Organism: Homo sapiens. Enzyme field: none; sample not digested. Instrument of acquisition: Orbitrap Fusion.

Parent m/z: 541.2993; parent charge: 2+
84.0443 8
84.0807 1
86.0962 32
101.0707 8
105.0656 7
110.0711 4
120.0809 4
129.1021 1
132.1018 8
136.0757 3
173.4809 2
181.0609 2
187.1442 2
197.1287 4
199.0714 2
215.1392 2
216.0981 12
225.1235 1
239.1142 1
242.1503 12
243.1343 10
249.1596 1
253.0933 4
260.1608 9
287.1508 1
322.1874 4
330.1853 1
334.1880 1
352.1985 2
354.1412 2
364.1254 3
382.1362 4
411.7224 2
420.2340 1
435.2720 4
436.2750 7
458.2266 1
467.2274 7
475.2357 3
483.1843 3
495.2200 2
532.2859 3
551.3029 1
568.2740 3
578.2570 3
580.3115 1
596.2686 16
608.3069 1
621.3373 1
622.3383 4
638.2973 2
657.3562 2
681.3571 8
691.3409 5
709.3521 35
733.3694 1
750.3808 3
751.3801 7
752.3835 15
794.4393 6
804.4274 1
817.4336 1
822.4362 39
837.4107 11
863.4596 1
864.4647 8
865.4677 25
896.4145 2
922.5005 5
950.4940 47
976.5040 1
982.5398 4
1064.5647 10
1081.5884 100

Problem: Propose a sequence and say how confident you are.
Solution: LTHDELIQL
Reliability: secure, 99%

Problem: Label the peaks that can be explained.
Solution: parent 1081.5884, b8 950.4940, b7 822.4362, b6 709.3521, Imm-L/I 86.0962, b5 596.2686, y2-H2O 242.1503, y2-NH3 243.1343, y2 260.1608, Imm-E-H2O 84.0443, a6 681.3571, Imm-Q 101.0707, y1 132.1018, b4 467.2274, a7 794.4393, a8 922.5005, b6-H2O 691.3409, internal HD 253.0933, Imm-H 110.0711, b2-H2O 197.1287, internal HDE 382.1362, b5-H2O 578.2570, internal THDE 483.1843, a5 568.2740, internal HDE-H2O 364.1254, internal THD 354.1412, internal HDEL 495.2200, a2 187.1442, b2 215.1392, b3 352.1985, b7²⁺ 411.7224, b7-H2O 804.4274, internal TH 239.1142, b3-H2O 334.1880
Another precursor seems to contribute: SQIEADFRL (2+, m/z 539.78): b2 216.0981, y3 435.2720, b4 458.2266, y5 621.3373, y6 750.3808, y7 863.4596